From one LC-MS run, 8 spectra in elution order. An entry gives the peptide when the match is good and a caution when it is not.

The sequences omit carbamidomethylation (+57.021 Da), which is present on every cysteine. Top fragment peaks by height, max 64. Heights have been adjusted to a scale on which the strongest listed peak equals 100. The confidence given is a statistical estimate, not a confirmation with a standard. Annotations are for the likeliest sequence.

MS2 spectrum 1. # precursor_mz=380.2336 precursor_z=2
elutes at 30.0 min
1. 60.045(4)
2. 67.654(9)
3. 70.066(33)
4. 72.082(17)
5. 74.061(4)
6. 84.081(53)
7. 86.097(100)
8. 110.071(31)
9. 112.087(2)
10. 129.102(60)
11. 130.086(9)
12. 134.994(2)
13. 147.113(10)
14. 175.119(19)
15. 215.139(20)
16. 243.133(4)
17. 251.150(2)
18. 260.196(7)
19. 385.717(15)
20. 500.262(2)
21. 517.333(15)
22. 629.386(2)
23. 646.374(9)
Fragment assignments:
m/z 86.10: imm L/I
m/z 129.10: y1-H2O
m/z 84.08: imm K-NH3
m/z 215.14: a2
m/z 517.33: y5
m/z 147.11: y1
m/z 646.37: y6
m/z 130.09: y1-NH3
m/z 260.20: y2
m/z 60.05: imm S
m/z 243.13: b2
Match: IESLGLK
Estimated probability: 45%
Other candidates: LESLGIK - 45%

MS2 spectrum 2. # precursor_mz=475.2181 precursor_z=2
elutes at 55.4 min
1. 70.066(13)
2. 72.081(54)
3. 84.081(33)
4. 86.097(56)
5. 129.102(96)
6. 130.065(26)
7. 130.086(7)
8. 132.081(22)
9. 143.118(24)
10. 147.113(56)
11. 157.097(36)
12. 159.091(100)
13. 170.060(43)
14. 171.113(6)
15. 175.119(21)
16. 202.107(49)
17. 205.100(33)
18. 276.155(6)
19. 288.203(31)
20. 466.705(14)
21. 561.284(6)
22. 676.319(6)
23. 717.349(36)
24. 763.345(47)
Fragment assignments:
m/z 159.09: imm W
m/z 129.10: y1-H2O
m/z 147.11: y1
m/z 72.08: imm V
m/z 763.35: y7
m/z 84.08: imm K-NH3
m/z 466.71: precursor-NH3++
m/z 130.09: y1-NH3
m/z 276.16: y2
m/z 676.32: y6
m/z 561.28: y5
Match: WSDEGVEK
Estimated probability: 90%
Other candidates: WSEDGVEK - 5%
Modifications: none | Mass error: +2.9 ppm | Protein match: Phosphoribosylformylglycinamidine synthase (purL, Q88P16) | Order taken from the database: E4-V6

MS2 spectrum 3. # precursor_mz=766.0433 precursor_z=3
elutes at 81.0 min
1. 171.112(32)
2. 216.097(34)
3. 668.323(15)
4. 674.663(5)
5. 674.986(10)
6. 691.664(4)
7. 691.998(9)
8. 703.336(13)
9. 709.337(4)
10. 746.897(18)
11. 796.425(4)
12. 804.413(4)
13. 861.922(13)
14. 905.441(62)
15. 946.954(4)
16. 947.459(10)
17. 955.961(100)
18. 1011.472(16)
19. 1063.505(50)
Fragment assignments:
m/z 955.96: y17++
m/z 905.44: y16++
m/z 1063.51: y19++
m/z 216.10: int(SQ)
m/z 171.11: b2
m/z 746.90: y13++
m/z 1011.47: y18-NH3++
m/z 668.32: y6
m/z 861.92: y15++
m/z 947.46: y17-NH3++
m/z 946.95: y17-H2O++
m/z 796.43: y7
m/z 804.41: y14++
m/z 709.34: y19+++
Match: GLSQTSDDGHLNFKKGETFSK
Estimated probability: 90%
Modifications: none | Mass error: -2.2 ppm | Protein match: Adhesin (PP_0765, Q88PT3) | Order taken from the database: G1-L2, S3-Q4, G9-K14, G16-K21

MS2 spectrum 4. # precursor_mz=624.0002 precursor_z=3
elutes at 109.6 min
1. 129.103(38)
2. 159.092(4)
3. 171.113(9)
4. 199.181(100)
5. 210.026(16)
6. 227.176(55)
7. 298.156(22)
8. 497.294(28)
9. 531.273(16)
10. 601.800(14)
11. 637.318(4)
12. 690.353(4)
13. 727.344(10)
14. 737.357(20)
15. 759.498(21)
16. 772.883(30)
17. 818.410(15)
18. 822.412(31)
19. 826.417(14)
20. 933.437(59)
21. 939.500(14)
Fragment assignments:
m/z 199.18: a2
m/z 227.18: b2
m/z 129.10: y1-H2O
m/z 822.41: y15++
m/z 772.88: y14++
m/z 497.29: y4
m/z 737.36: y13++
m/z 939.50: y8
m/z 826.42: y7
m/z 727.34: y6
m/z 171.11: int(VA)
m/z 637.32: y11++
Match: LIVAAEGNYLVDDHGRK
Estimated probability: 99%
Modifications: none | Mass error: +2.3 ppm | Protein match: Omega-amino acid--pyruvate aminotransferase (PP_0596, Q88Q98) | Order taken from the database: A5-E6, G7-Y9, H14-K17

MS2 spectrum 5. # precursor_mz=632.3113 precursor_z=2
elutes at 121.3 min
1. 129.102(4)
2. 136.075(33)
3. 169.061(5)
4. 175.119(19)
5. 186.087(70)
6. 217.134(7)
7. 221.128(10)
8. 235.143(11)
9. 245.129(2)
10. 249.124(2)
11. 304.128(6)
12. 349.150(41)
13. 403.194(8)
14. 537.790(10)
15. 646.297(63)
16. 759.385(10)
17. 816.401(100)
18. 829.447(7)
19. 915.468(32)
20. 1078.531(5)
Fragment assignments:
m/z 816.40: y7
m/z 186.09: b2
m/z 646.30: y5
m/z 349.15: b3
m/z 136.08: imm Y
m/z 915.47: y8
m/z 175.12: y1
m/z 759.39: y6
m/z 1078.53: y9
m/z 169.06: b2-NH3
Match: ANYVGLPCVDR
Estimated probability: 99%
Modifications: only the fixed ones | Mass error: +0.2 ppm | Protein match: Hypoxanthine-guanine phosphoribosyltransferase (PP_0747, Q88PV1) | Order taken from the database: A1-N2, P7-D10

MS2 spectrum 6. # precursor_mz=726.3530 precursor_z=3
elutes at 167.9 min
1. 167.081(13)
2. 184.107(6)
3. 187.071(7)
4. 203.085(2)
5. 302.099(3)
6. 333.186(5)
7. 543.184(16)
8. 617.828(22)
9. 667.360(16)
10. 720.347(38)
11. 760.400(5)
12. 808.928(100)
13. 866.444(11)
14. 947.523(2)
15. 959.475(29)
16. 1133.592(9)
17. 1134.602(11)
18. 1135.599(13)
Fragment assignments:
m/z 808.93: y14++
m/z 720.35: precursor-H2O+++
m/z 959.48: y17++
m/z 617.83: y11++
m/z 667.36: y12++
m/z 543.18: b5-H2O
m/z 866.44: y15++
m/z 187.07: int(GE)
m/z 333.19: y3
m/z 760.40: y13++
m/z 302.10: int(GED)
Match: QMGEDPWVAITARYPEGTR
Estimated probability: 90%
Modifications: none | Mass error: +0.0 ppm | Protein match: 30S ribosomal protein S1 (rpsA, Q88M03) | Order taken from the database: Q1-M2, G3-E4, A9-E16, G17-R19

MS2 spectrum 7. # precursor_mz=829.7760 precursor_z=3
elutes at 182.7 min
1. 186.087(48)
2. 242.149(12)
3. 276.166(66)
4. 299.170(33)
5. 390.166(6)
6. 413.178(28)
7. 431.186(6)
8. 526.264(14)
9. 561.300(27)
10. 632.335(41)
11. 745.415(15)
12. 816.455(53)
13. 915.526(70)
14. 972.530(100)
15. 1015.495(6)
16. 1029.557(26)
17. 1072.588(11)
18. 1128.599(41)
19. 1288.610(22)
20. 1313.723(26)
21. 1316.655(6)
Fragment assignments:
m/z 972.53: y18++
m/z 915.53: y9
m/z 276.17: y2
m/z 816.46: y8
m/z 186.09: int(AN)
m/z 632.34: y6
m/z 413.18: b4-H2O
m/z 561.30: y5
m/z 1313.72: y13
m/z 745.42: y7
m/z 526.26: b5-H2O
m/z 242.15: int(IAG)
m/z 1072.59: y20++
m/z 390.17: int(PEY)
m/z 431.19: b4
Match: NTQSLPEYLKANNVVAIAGIDTR
Estimated probability: 90%
Modifications: none | Mass error: -2.7 ppm | Protein match: Carbamoyl phosphate synthase small chain (carA, Q88DU5) | Order taken from the database: N1-Q3, P6-K10, A11-V14, G19-D21, T22-R23

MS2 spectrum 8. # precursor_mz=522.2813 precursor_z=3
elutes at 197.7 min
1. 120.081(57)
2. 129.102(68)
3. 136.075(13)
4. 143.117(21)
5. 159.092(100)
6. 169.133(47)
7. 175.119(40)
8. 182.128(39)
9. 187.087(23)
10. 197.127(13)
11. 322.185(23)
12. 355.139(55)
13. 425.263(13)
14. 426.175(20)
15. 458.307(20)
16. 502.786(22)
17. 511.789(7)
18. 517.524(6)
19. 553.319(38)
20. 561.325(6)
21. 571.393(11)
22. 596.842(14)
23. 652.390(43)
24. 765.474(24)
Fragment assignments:
m/z 159.09: imm W
m/z 355.14: b3-H2O
m/z 652.39: y5
m/z 175.12: y1
m/z 553.32: y4
m/z 765.47: y6
m/z 502.79: y8-H2O++
m/z 426.18: b4-H2O
m/z 596.84: y10++
m/z 425.26: y3
m/z 511.79: y8++
m/z 561.33: y9++
Match: EGWAVEQLVQHLR
Estimated probability: 99%
Modifications: none | Mass error: +4.0 ppm | Protein match: Mannosyltransferase (PP_1780, Q88LZ6) | Order taken from the database: E1-W3, E6-Q7, H11-L12

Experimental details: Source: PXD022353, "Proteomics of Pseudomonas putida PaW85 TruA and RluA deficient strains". Sample origin: Pseudomonas putida KT2440. Experimental condition: strain: PaW85 (KT2440 isogenic); material: whole cells; genotype: wild type; medium: M9 glucose + casamino acids; time: mid-log phase. Proteins were proteolysed with trypsin. Instrument for these spectra: LTQ Orbitrap XL.